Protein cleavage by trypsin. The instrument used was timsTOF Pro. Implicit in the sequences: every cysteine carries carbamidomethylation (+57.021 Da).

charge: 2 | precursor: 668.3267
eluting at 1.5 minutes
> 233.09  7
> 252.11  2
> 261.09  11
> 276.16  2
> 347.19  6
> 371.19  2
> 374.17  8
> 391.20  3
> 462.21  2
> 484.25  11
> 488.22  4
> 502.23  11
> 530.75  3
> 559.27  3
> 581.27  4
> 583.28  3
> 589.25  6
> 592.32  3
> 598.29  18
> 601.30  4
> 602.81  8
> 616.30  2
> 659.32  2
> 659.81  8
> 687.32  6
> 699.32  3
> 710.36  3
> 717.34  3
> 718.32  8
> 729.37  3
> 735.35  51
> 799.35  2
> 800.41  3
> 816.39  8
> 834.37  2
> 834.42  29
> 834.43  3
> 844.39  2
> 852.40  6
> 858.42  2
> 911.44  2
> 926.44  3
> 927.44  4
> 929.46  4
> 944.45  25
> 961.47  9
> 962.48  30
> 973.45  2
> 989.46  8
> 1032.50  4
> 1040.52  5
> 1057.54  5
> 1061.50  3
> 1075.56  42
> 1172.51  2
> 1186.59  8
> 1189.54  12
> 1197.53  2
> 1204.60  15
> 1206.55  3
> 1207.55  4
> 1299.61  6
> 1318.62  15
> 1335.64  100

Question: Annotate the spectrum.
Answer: y2+ +EK = 276.16; y3+ +A = 347.19; y4+ +H = 484.25; y5+ +N = 598.29; y6+ +H = 735.35; y7+ +V = 834.42; y8+ +Q = 962.48; y9+ +I = 1075.56; y10+ +E = 1204.60; y10++ = 602.81; b2+ +ME = 261.09; b3+ +I = 374.17; b4+ +Q = 502.23; b5+ +V = 601.30; b7+ +HN = 852.40; b8+ +H = 989.46; b9++ +A = 530.75; b10+ +E = 1189.54; y5-NH3+ = 581.27; y6-H2O+ = 717.34; y6-NH3+ = 718.32; y9-H2O+ = 1057.54; y10-H2O+ = 1186.59; b5-H2O+ = 583.28; b10-NH3+ = 1172.51; a2+ = 233.09; a8+ = 961.47; precursor-H2O++ = 659.32; precursor-NH3++ = 659.81; precursor+ = 1335.64; internal HN = 252.11; internal EIQ = 371.19

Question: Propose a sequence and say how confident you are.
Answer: MEIQVHNHAEK - near certain, 99%

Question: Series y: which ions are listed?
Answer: y2, y3, y4, y5, y6, y7, y8, y9 and y10.

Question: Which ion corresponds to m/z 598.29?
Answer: The ion observed at m/z 598.29 is y5+. It represents the last 5 residues (NHAEK), charge 1+.

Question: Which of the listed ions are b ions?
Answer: b2, b3, b4, b5, b7, b8, b9 and b10.